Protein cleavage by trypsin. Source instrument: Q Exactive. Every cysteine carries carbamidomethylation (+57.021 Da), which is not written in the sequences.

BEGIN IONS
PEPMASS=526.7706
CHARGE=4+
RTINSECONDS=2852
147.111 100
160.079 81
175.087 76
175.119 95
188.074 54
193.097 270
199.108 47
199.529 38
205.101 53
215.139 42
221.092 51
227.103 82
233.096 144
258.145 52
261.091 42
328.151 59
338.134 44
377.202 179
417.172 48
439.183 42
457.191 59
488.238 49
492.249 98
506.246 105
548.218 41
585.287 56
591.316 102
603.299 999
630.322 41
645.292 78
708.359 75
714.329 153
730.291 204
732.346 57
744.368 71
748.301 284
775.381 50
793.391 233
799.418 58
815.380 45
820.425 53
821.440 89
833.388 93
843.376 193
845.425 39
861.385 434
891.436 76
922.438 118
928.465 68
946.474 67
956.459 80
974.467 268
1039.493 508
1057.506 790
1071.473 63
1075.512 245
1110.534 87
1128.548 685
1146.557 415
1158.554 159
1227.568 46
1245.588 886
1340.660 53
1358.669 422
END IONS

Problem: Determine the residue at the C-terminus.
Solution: The residue is lysine (K).

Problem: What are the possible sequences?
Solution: EEHQSHLITAILEPETEK
Conf.: 99%

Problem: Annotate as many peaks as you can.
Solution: 147.111 (y1), 377.202 (y3), 506.246 (y4), 603.299 (y5), 732.346 (y6), 845.425 (y7), 748.301 (b6), 861.385 (b7), 974.467 (b8), 1075.512 (b9), 1146.557 (b10), 630.322 (b11^2), 258.145 (y2-H2O), 488.238 (y4-H2O), 585.287 (y5-H2O), 714.329 (y6-H2O), 730.291 (b6-H2O), 843.376 (b7-H2O), 956.459 (b8-H2O), 1057.506 (b9-H2O), 1128.548 (b10-H2O), 833.388 (a7), 946.474 (a8), 199.108 (internal EP-CO), 215.139 (internal IT), 227.103 (internal EP), 328.151 (internal PET), 457.191 (internal EPET)

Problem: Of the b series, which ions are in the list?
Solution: b6, b7, b8, b9, b10 and b11.

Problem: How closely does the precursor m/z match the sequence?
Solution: +2.3 ppm, based on a calculated m/z of 526.7694.